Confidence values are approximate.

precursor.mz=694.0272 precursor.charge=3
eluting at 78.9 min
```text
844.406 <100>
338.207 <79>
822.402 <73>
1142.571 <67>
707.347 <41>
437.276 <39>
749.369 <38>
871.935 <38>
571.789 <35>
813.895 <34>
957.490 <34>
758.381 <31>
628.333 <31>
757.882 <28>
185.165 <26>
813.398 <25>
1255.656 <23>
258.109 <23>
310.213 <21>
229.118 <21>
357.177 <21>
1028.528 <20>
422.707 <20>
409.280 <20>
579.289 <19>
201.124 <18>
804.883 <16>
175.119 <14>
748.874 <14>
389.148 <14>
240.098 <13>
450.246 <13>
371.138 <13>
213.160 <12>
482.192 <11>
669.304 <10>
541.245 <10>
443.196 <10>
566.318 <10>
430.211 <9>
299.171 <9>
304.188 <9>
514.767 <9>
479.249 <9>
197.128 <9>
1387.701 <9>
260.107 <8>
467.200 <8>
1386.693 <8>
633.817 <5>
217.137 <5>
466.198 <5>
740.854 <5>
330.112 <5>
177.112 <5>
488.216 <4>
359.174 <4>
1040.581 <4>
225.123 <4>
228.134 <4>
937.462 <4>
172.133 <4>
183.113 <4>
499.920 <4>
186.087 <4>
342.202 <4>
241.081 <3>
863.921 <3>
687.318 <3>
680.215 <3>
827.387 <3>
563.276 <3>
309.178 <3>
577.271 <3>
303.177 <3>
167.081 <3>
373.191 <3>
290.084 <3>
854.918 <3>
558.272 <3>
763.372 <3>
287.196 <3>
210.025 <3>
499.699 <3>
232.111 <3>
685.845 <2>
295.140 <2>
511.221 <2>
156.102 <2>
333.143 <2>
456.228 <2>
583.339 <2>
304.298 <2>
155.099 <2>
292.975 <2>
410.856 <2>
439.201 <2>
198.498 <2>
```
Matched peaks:
175.119: y1
303.177: y2
450.246: y3
579.289: y4
707.347: y5
844.406: y6
422.707: y6²⁺
957.490: y7
479.249: y7²⁺
1028.528: y8
514.767: y8²⁺
1142.571: y9
571.789: y9²⁺
1255.656: y10
628.333: y10²⁺
1386.693: y11
757.882: y12²⁺
822.402: y13²⁺
871.935: y14²⁺
225.123: b2
338.207: b3
437.276: b4
566.318: b5
827.387: y6-NH3
563.276: y9-NH3²⁺
748.874: y12-H2O²⁺
749.369: y12-NH3²⁺
813.398: y13-H2O²⁺
813.895: y13-NH3²⁺
197.128: a2
310.213: a3
409.280: a4
185.165: IV-CO internal
186.087: NA internal
201.124: VE-CO internal
213.160: IV internal
228.134: IN internal
229.118: VE internal
232.111: QM-CO internal
240.098: EQ-H2O internal
258.109: EQ internal
260.107: QM internal
299.171: INA internal
342.202: IVE internal
357.177: VEQ internal
359.174: MIN internal
371.138: EQM-H2O internal
373.191: QMI internal
389.148: EQM internal
430.211: MINA internal
488.216: VEQM internal
758.381: y12²⁺+i
1387.701: y11+i
Possible sequences:
1. [Gln->pyro-Glu]-QIIVEQMINAIHQEFQR (99%)
Molecular formula: C92H146N26O27S
Share of listed intensity explained: 85%
Bond coverage: 15 of 16
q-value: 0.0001
Protein match: Slr0909 protein (slr0909, Q55375)
Position in protein: 90-106
Precursor neutral mass: 2079.060 Da

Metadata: Organism of origin: Synechocystis sp. PCC 6803 substr. GT-I. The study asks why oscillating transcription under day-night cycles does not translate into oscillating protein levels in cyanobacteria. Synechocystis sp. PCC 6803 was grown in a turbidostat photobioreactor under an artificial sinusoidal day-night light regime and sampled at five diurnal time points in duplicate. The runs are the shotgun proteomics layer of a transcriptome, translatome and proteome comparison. Sample conditions: strain: PCC 6803 substrain GT-I; material: cells; medium: BG-11; setting: turbidostat photobioreactor, artificial day-night light regime, 7% CO2. The proteins were cleaved with trypsin. Instrument: Q Exactive HF, HCD.